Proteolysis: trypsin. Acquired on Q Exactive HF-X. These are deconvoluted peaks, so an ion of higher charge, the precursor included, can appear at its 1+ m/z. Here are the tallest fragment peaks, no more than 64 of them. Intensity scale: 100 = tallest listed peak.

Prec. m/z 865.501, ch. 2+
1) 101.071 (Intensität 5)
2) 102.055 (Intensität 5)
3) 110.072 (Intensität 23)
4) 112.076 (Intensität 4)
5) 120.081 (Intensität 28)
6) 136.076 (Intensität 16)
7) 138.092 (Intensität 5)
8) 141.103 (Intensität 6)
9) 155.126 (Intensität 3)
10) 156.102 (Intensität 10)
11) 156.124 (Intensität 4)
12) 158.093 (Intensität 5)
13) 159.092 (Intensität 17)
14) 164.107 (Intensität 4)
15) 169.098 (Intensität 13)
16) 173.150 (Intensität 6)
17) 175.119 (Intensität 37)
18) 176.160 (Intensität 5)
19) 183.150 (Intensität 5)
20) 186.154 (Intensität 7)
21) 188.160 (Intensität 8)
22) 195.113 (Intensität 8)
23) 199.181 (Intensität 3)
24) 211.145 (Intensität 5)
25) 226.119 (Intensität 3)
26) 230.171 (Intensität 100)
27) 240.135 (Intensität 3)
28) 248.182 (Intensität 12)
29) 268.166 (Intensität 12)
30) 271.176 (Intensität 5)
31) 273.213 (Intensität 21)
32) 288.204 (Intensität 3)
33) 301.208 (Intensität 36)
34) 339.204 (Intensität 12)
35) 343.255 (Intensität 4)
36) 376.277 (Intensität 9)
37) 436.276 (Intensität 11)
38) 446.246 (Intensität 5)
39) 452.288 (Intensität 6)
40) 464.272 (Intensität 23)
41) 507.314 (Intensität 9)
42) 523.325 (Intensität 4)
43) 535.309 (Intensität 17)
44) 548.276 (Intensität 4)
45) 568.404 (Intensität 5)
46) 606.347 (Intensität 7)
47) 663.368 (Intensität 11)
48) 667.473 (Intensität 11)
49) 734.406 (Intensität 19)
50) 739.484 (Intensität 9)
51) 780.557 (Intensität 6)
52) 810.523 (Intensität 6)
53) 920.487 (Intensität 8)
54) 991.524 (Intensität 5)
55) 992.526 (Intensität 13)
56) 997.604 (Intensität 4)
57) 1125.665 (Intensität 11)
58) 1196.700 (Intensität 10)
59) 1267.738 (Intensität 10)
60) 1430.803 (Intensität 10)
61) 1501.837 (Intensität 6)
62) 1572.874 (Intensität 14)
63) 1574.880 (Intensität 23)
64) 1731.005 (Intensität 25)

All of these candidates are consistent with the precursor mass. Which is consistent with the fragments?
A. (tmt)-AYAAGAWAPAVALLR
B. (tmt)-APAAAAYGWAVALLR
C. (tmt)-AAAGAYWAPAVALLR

Option A: (tmt)-AYAAGAWAPAVALLR.

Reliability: almost certain, 99%
Fragment annotation: 136.076 is Imm-Y, 158.093 is y1-NH3, 159.092 is Imm-W, 175.119 is y1, 230.171 is tag ion, 240.135 is internal APA, 268.166 is internal PAV, 271.176 is y2-NH3, 273.213 is a1, 288.204 is y2, 301.208 is b1, 339.204 is internal APAV, 436.276 is a2, 452.288 is internal PAVAL, 464.272 is b2, 507.314 is a3, 535.309 is b3, 606.347 is b4, 663.368 is b5, 734.406 is b6, 739.484 is y7, 810.523 is y8, 920.487 is b7, 991.524 is b8